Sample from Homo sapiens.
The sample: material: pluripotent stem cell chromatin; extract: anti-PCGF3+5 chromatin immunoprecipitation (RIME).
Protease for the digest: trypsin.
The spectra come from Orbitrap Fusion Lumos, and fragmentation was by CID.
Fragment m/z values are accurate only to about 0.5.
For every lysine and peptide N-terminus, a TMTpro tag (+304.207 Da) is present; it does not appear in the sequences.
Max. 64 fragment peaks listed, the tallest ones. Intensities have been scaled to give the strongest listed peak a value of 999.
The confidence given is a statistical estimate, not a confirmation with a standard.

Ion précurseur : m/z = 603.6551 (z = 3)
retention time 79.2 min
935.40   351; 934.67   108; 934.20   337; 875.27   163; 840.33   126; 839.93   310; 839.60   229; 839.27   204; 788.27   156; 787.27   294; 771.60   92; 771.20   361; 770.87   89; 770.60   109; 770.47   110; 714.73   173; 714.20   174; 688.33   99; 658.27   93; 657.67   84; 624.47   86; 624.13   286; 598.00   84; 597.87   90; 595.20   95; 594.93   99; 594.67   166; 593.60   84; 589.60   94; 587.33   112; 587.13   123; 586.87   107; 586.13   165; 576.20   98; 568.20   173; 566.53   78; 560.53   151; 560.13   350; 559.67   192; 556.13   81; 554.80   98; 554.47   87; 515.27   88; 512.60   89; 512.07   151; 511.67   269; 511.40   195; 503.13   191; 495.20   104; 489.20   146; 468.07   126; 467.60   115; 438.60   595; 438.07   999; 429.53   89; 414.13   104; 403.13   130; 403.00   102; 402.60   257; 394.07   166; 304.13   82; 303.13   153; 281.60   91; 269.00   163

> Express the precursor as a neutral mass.
1807.943 Da, where the mass equals 3 times (m/z − 1.00728).

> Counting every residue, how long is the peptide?
Number of residues: 12.

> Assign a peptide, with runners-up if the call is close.
EQQNAFYEILHL, very high, 99%

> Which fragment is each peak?
y2 269.00 | y6++ 394.07 | b5++ 438.07 | y7++ 467.60 | y4 495.20 | b6++ 511.67 | y9++ 560.13 | y10++ 624.47 | b8++ 657.67 | y11++ 688.33 | b9++ 714.20 | b10++ 771.20 | y6 787.27 | y6 isotope 788.27 | b11++ 839.27 | b5 875.27 | y7 934.20

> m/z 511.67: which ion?
mz=511.67; ion=b6++; description=the first 6 residues (EQQNAF), charge 2+

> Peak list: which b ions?
b5, b6, b8, b9, b10 and b11.

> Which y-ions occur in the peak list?
y2, y4, y6, y7, y9, y10 and y11.

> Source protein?
Immunoglobulin G-binding protein A (spa, P38507, Staphylococcus aureus), residues 219 to 230.